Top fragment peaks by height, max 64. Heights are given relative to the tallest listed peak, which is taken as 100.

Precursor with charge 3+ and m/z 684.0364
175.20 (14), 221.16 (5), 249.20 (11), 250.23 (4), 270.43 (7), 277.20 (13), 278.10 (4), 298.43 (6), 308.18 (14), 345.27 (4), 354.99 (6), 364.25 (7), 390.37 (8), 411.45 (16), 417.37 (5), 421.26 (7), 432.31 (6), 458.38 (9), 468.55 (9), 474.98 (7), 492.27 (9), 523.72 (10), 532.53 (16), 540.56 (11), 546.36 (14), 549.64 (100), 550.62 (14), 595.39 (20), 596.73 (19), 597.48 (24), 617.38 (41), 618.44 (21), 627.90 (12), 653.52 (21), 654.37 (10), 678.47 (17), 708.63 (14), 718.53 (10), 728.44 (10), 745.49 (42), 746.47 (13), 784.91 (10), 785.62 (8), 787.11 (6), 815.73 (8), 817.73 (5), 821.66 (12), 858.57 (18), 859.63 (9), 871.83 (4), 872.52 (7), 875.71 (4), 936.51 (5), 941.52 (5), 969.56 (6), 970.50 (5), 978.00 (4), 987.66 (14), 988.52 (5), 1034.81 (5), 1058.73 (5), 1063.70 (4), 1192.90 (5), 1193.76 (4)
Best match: LGHLKK(+57.02)EEAEIQAELER (prob. 0.35); or LGHLK(+57.02)KEEAEIQAELER (prob. 0.30); or LGHLKKE(+57.02)EAEIQAELER (prob. 0.05)
Peaks accounted for, assuming the first: 745.49 -> y6 | 617.38 -> y5 | 653.52 -> b11²⁺ | 618.44 -> y5 isotope | 596.73 -> b10²⁺ | 858.57 -> y7 | 678.47 -> precursor-H2O³⁺ | 532.53 -> b9²⁺ | 708.63 -> b12-H2O²⁺ | 308.18 -> b3 | 175.20 -> y1 | 546.36 -> y4 | 987.66 -> y8 | 746.47 -> y6 isotope | 728.44 -> y6-NH3 | 859.63 -> y7 isotope | 815.73 -> y13²⁺ | 421.26 -> b4 | 432.31 -> b7²⁺ | 417.37 -> y3 | 817.73 -> b14²⁺ | 1058.73 -> y9 | 988.52 -> y8 isotope | 1063.70 -> b9

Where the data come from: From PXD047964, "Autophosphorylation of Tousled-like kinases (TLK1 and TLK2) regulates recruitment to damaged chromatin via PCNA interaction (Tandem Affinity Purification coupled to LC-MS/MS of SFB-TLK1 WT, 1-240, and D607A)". The analysed material came from Homo sapiens. Experimental condition: strain: HEK293T; material: cells; treatment: tandem affinity purification with SFB-TLK1 bait; extract: streptavidin and S-protein affinity purified complexes. The enzyme used for digestion was trypsin. Acquisition was done on Orbitrap Fusion Lumos. Low-resolution MS/MS; allow 0.5 m/z on fragment masses.